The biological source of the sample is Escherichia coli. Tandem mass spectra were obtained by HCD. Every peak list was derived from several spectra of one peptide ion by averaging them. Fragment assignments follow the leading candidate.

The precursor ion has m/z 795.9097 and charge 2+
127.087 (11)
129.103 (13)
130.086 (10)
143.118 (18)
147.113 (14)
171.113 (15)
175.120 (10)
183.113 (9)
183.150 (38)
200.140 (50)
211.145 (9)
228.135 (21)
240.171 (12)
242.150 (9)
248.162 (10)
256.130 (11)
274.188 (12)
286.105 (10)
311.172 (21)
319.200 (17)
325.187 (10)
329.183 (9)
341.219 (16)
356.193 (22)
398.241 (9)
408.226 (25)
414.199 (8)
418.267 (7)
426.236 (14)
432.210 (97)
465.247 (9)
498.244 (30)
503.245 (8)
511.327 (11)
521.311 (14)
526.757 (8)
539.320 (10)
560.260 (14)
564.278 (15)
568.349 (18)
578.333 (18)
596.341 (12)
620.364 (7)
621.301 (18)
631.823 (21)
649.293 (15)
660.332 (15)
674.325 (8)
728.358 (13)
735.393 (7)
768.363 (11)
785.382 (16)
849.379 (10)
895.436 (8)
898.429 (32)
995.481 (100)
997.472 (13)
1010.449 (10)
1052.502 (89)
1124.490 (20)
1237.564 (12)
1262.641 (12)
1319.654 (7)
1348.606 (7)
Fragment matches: 147.113 is y1 +K | 898.429 is y10 | 995.481 is y11 +P | 498.244 is y11++ | 1052.502 is y12 +G | 526.757 is y12++ | 1262.641 is y14 +PI | 631.823 is y14++ | 1319.654 is y15 +G | 660.332 is y15++ | 171.113 is b2 +GL | 329.183 is b4 +TG | 426.236 is b5 +P | 539.320 is b6 +I | 596.341 is b7 +G | 129.103 is y1-H2O | 130.086 is y1-NH3 | 311.172 is b4-H2O | 408.226 is b5-H2O | 521.311 is b6-H2O | 578.333 is b7-H2O | 143.118 is a2 | 398.241 is a5 | 511.327 is a6 | 568.349 is a7 | 183.150 is int. PI-CO | 211.145 is int. PI | 256.130 is int. TGP | 325.187 is int. GPIG
Call: GLTGPIGPPGPAGAP[+31.9898]GDK
Confidence in the match: probable, 90%
Could also be: none
Mods: dioxidation on P15
Molecular formula: C69H111N19O24
Theoretical neutral mass: 1589.8049 Da
Share of listed intensity explained: 53%
Bond coverage: 8 of 17